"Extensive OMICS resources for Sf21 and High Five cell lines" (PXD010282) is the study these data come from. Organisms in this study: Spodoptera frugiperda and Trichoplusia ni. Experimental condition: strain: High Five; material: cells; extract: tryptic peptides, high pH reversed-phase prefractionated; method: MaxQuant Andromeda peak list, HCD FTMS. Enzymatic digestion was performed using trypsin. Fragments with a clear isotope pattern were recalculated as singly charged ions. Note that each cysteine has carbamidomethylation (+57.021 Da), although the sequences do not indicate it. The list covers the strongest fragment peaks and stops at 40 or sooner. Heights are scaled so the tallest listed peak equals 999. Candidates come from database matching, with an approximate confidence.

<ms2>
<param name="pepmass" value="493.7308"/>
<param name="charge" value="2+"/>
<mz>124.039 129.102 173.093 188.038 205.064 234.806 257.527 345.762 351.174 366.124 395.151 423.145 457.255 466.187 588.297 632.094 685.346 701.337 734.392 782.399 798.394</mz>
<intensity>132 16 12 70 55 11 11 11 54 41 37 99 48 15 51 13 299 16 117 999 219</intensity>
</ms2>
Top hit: GM[Oxidation]PPMGPAGR
Est. probability: 90%
PTMs: oxidation on M2 | Precursor mass error: -0.3 ppm | Intensity explained: 62% | Bond coverage: 4 of 9 | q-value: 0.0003 | Precursor neutral mass: 985.447 Da | Order not shown by the fragments: G1-M2, G6-R10
Labelled peaks:
mz,ion
457.255,y5
588.297,y6
685.346,y7
782.399,y8
205.064,b2